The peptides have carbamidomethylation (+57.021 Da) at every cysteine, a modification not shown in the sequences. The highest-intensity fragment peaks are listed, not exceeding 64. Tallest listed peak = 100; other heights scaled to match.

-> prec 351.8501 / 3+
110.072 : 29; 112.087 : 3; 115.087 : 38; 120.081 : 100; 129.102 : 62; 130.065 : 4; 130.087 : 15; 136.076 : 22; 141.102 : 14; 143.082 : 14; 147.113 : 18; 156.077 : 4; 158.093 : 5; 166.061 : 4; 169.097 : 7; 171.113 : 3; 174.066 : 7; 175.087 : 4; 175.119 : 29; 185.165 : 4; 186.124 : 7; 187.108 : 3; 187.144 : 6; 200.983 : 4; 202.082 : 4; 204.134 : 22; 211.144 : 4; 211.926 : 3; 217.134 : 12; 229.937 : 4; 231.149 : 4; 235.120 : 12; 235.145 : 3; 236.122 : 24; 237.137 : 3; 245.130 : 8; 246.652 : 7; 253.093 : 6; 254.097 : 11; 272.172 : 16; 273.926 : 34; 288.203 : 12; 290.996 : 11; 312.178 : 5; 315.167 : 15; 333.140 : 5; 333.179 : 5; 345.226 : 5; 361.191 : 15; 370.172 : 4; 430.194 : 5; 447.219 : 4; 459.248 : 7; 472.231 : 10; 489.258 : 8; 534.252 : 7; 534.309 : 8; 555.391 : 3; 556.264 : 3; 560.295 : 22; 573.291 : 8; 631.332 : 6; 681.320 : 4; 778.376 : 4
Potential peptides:
1) FKPFSNEGK, high, 99%
Modified residues: none | Intensity explained: 38% | Bonds covered: 7 of 8 | Stretches of unproven order: F1-K2
Marked peaks: 120.081: imm. F, 129.102: y1-H2O, 130.087: y1-NH3, 147.113: y1, 186.124: y2-H2O, 187.108: y2-NH3, 204.134: y2, 315.167: y3-H2O, 333.179: y3, 345.226: a3, 361.191: b6^2, 430.194: y4-NH3, 447.219: y4, 534.252: y5, 681.320: y6, 778.376: y7

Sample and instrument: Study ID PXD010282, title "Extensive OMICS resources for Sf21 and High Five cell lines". The study's record names Spodoptera frugiperda and Trichoplusia ni. The sample: strain: Sf21; material: cells; extract: tryptic peptides, high pH reversed-phase prefractionated; method: MaxQuant Andromeda peak list, HCD FTMS. Digestion protease: trypsin. Where isotope peaks gave a fragment's charge, it was converted to its singly charged m/z.